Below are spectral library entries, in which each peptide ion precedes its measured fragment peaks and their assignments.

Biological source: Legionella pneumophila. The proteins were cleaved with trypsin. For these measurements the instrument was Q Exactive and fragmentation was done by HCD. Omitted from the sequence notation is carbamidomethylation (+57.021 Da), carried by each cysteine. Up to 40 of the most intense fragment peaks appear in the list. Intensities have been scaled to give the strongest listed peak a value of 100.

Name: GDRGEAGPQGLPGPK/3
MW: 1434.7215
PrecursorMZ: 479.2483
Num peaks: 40
110.072 21
115.087 13
120.081 7
127.087 10 int GP-CO
129.102 63 y1-H2O
147.113 10 y1
155.082 12 int GP
173.129 7
175.119 14
183.149 10
199.181 9
209.140 8
226.119 14 int PQ
237.135 7
244.166 14 y2
301.187 9 y3
370.670 6 b8++
388.719 18 y8-NH3++
397.232 26 y8++
398.240 67 y4
470.284 13
472.325 6
515.221 18 b5
558.264 8 a6
568.346 62 y6
572.243 6
586.258 17 b6
600.383 12
604.810 10
615.285 13 a7
625.270 10 b7-H2O
643.280 100 b7
679.378 32 y7-NH3
696.405 24 y7
719.377 7
720.379 10
729.426 49
793.457 7 y8
819.448 7
828.495 33
Conf.: 0.99

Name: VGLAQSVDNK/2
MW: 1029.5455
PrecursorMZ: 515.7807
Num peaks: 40
101.071 13 immonium Q
129.102 59 a2
130.086 19 y1-NH3
136.076 14
143.118 21 int GL-CO
144.077 7
147.113 37 y1
157.097 35 b2
157.134 17 int LA-CO
169.134 8
171.113 14 int GL
175.119 11
185.129 15 int LA
197.129 7
200.103 16 int AQ
225.160 14
226.119 10
242.150 17 int GLA
243.145 19 y2-H2O
244.129 10 y2-NH3
246.181 36
252.098 8
261.156 49 y2
270.181 46 b3
302.365 7
313.223 14 a4
341.218 11 b4
376.183 31 y3
470.225 12
475.251 17 y4
561.245 16
562.283 68 y5
672.332 14 y6-H2O
673.314 32 y6-NH3
690.342 43 y6
726.342 8
761.381 100 y7
785.368 21
874.463 19 y8
931.485 69 y9
Conf.: 0.99

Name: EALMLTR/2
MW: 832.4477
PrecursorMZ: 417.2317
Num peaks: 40
102.055 6 a1
104.053 16 immonium M
115.087 3
120.081 4
129.102 5
136.076 3
147.076 3
155.082 18
157.134 3
158.093 4 y1-NH3
169.134 10
173.092 22 a2
175.119 29 y1
183.077 16 b2-H2O
201.087 19 b2
215.139 3 int LT
217.137 18 int LM-CO
245.132 7 int LM
259.140 8 y2-NH3
260.649 3 y4++
265.140 3
268.165 8
276.167 38 y2
296.160 21 b3-H2O
302.363 14
303.177 7
351.203 12
371.240 3 y3-H2O
372.224 4 y3-NH3
389.251 100 y3
427.202 3 b4-H2O
432.220 3
513.351 8
520.291 93 y4
529.273 19
593.366 2
605.366 6
606.370 6
633.376 40 y5
704.413 6 y6
Conf.: 0.99

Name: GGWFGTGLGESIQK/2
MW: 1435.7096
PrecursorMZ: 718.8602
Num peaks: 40
110.072 10
120.081 46 immonium F
129.102 11 y1-H2O
130.086 8 y1-NH3
136.076 25
144.081 9
147.113 15 y1
159.092 100 immonium W
166.086 9
183.149 11
187.087 24
188.071 8
205.097 10 int FG
212.628 12
235.075 9
258.145 11 y2-NH3
270.124 8
275.171 11 y2
279.170 8
283.119 8 b3-H2O
301.129 57 b3
318.181 20
366.105 8
393.237 8
400.154 9
401.157 9
420.203 8
465.217 9
466.220 14
475.288 17 y4
512.345 8
661.353 31 y6
774.440 9 y7
785.467 13
831.458 28 y8
888.455 9
932.505 14 y9
971.515 13 y10-H2O
989.527 56 y10
1136.595 17 y11
Conf.: 0.99

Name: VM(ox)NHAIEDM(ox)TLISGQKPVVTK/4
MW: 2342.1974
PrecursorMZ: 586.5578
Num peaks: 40
110.072 47 immonium H
120.081 33
129.102 100 y1-H2O
130.086 21 y1-NH3
136.076 37
147.113 40 y1
166.086 30
187.144 15
199.181 14
215.139 18 y4-NH3++
228.134 19
233.128 21
233.165 19
248.161 38 y2
285.129 15 b5++
327.673 26
369.177 19
372.224 25
456.780 30
463.706 17 b8++
472.283 45 y9++
498.213 23 b4
528.825 50 y10++
530.314 23
531.967 16
543.351 56 y5
568.259 30
569.250 46 b5
635.891 23 y12++
682.335 26 b6
748.920 23
784.457 38
811.377 14 b7
831.291 15
856.526 20 y8
912.552 23
926.405 20 b8
943.562 62 y9
1056.642 22 y10
1170.638 17
Conf.: 0.99

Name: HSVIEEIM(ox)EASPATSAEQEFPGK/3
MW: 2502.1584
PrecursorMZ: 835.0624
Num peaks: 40
120.081 17 immonium F
126.055 23
129.102 15 y1-H2O
136.076 19
138.055 24
147.113 14 y1
168.066 20
169.097 18 int PA
187.144 29
204.134 16 y2
215.139 15
270.145 15 int PAT
277.085 36 int M(ox)E
301.187 100 y3
302.360 22
358.161 16
376.171 15
437.251 16 b4
448.256 22 y4
478.232 28 b8++
499.200 18
542.753 19 b9++
631.307 20 y12++
695.337 37 b6
741.462 17
775.431 18
790.409 13 b7-H2O
808.421 57 b7
874.500 15
945.537 40
955.456 22 b8
992.469 21 y9
1084.499 15 b9
1093.517 25 y10
1145.653 29
1224.558 14 b11-H2O
1242.568 27 b11
1261.607 53 y12
1330.733 19
1348.638 19 y13
Conf.: 0.99